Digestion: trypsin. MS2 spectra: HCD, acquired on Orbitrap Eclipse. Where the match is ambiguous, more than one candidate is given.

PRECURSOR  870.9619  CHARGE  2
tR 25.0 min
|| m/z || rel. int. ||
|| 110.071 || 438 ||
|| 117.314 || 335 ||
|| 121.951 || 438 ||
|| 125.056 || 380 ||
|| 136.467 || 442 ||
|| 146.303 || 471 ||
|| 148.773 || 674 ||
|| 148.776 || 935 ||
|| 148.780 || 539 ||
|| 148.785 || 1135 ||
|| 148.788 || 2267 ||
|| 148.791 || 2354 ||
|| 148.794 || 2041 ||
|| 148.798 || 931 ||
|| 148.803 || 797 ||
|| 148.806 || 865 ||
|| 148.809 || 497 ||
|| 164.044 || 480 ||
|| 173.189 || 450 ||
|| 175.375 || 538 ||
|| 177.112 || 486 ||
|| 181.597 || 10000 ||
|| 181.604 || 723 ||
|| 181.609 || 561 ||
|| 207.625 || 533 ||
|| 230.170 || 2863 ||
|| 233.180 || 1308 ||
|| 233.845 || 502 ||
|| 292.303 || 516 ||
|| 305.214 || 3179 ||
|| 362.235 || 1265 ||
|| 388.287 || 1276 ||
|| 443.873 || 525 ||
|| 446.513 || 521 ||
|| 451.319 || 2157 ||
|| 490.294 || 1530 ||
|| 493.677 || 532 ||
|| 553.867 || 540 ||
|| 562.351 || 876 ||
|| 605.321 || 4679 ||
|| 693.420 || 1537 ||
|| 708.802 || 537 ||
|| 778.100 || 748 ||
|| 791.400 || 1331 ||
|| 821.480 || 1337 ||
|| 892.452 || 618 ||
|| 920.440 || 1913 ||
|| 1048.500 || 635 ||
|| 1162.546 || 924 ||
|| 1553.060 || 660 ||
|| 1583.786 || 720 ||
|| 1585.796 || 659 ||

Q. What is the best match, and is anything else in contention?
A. (tmtpro)-GQDWEQNQK(tmtpro)
Estimated confidence: very high, 99%

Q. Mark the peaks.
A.
ion	m/z
cleaved tag	305.214
b1+	362.235
y1+	451.319
b2+	490.294
y2-NH3+	562.351
b3+	605.321
y3+	693.420
b4+	791.400
y4+	821.480
a5+	892.452
b5+	920.440
b6+	1048.500
b7+	1162.546

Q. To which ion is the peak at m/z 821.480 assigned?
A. The identity of the m/z 821.480 peak is y4+: the last 4 residues (QNQK), charge 1+.

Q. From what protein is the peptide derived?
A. Deaminated glutathione amidase (Nit1, Q8VDK1), residues 129 to 137.

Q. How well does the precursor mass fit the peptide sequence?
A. m/z (calc) = 870.9617; error = +0.3 ppm.